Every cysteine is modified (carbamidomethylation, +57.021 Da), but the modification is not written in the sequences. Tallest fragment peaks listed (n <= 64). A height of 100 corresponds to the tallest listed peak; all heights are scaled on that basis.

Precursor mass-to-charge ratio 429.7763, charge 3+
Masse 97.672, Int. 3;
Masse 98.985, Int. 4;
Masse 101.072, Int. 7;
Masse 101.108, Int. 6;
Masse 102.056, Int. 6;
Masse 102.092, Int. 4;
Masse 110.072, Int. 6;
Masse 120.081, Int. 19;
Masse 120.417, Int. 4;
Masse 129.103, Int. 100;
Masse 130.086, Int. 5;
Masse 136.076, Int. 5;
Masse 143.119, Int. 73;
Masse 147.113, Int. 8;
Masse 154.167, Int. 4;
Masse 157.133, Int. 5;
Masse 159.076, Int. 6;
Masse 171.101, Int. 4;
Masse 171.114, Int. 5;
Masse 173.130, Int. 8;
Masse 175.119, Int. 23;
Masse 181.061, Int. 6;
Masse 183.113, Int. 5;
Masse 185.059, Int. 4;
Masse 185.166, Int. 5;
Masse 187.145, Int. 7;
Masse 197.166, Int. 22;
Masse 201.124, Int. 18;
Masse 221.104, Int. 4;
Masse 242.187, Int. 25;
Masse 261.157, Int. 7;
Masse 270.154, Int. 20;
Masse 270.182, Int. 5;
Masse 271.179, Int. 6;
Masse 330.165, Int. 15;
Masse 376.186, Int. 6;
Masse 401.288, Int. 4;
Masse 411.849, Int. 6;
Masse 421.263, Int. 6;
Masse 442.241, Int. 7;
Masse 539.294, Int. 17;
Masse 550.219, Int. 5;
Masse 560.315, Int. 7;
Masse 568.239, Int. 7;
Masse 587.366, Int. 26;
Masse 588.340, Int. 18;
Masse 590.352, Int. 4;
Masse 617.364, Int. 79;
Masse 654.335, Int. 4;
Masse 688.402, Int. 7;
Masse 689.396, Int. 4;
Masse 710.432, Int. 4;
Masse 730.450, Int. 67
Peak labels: no assignments
Proposed peptide: none found

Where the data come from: Biological source: Homo sapiens. Instrument for these spectra: Q Exactive.